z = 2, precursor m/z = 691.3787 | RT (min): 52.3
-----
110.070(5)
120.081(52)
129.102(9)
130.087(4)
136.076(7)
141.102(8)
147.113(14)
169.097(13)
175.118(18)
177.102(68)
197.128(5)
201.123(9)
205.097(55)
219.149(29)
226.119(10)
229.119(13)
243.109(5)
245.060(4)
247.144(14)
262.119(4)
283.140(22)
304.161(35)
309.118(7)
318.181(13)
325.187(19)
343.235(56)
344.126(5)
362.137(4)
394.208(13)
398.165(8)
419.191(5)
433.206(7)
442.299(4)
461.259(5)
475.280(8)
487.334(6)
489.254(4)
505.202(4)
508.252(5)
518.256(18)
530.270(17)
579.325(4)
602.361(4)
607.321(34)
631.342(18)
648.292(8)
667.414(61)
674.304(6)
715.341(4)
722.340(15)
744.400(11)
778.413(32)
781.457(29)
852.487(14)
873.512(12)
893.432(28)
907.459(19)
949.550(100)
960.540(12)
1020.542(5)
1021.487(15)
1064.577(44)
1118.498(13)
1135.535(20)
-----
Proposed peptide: GFIDPANPQVPVK
Match confidence: 99%
Modifications: none | Molecular formula: C64H100N16O18 | Calculated mass: 1380.7402 Da | Backbone bonds with an ion: 9 of 12 | Organism: Sordaria macrospora | Residues whose order the peaks leave open: G1-F2, P8-Q9, P11-V12
What each peak is: 949.550 y9; 177.102 a2; 667.414 y6; 343.235 y3; 205.097 b2; 120.081 F immonium; 1064.577 y10; 607.321 int. PANPQV; 781.457 y7; 283.140 int. PAN; 325.187 int. PQV; 852.487 y8; 147.113 y1; 318.181 b3; 169.097 int. PA; 229.119 int. ID; 226.119 int. PQ; 129.102 y1-H2O; 201.123 int. ID-CO; 398.165 int. DPAN; 141.102 int. PA-CO; 475.280 y9++; 433.206 b4; 508.252 int. PANPQ; 197.128 int. VP; 715.341 b7; 130.087 y1-NH3; 442.299 y4

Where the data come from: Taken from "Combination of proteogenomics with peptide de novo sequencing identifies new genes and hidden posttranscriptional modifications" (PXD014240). Sampled organism(s): Sordaria macrospora. Sample details: strain: R19027 (wild type); genotype: wild type; genome: PRJNA391581; material: mycelium; time: 7 days; medium: BMM liquid medium; method: trypsin digestion, pH 8. The peptides result from digestion with trypsin.